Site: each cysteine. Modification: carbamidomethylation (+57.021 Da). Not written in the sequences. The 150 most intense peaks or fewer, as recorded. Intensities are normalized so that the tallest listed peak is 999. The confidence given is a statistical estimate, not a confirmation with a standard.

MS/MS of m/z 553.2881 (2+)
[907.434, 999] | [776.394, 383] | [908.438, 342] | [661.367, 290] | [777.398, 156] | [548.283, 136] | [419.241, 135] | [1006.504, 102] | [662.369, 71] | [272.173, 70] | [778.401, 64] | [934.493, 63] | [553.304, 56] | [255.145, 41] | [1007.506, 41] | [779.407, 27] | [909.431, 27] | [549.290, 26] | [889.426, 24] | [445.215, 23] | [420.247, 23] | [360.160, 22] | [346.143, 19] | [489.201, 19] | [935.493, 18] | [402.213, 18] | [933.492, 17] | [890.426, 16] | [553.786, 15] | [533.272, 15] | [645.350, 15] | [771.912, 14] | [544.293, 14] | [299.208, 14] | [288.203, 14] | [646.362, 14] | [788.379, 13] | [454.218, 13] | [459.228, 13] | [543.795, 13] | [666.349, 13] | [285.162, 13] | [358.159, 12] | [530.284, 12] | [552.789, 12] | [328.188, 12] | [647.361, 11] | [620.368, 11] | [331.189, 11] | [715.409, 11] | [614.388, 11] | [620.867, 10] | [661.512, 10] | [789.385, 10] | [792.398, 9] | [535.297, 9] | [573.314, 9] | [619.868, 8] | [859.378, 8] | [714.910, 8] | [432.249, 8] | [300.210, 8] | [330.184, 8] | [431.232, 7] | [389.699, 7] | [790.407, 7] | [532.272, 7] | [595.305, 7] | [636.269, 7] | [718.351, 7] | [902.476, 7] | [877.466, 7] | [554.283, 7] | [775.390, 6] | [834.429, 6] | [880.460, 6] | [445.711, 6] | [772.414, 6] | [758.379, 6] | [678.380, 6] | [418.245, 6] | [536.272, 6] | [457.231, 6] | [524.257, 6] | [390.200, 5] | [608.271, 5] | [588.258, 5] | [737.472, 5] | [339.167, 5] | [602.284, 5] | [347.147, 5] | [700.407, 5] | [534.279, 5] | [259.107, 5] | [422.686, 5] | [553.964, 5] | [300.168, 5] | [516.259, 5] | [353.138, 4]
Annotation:
mz,ion
272.173,y2 +PR
419.241,y3 +F
548.283,y4 +E
661.367,y5 +L
331.189,y5²⁺
776.394,y6 +D
907.434,y7 +M
454.218,y7²⁺
1006.504,y8 +V
330.184,b3 +VVM
445.215,b4 +D
255.145,y2-NH3
402.213,y3-NH3
758.379,y6-H2O
889.426,y7-H2O
346.143,int. VMD
358.159,int. DLE
360.160,int. MDL
390.200,int. LEF
459.228,int. VMDL
489.201,int. MDLE
347.147,int. VMD M+1
420.247,y3 M+1
549.290,y4 M+1
662.369,y5 M+1
777.398,y6 M+1
778.401,y6 M+2
779.407,y6 M+3
890.426,y7-H2O M+1
908.438,y7 M+1
1007.506,y8 M+1
Sequence: VVMDLEFPR
Confidence: confident, 99%
Next best: none found
Mods: none
Calculated monoisotopic mass: 1104.5638 Da
Precursor mass error: -1.9 ppm
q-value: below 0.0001
From protein: Lipoprotein (MXAN_6227, Q1CZ15)
Protein's organism: Myxococcus xanthus
Precursor neutral mass: 1104.562 Da
Order not fixed by the main ion series: P8-R9

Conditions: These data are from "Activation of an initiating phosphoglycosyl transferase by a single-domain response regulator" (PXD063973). Sample: Myxococcus xanthus DK 1622. Conditions of this sample: strain: DK1622 background; material: cells. Cleavage enzyme: trypsin. These are HCD spectra acquired on Orbitrap Exploris 480.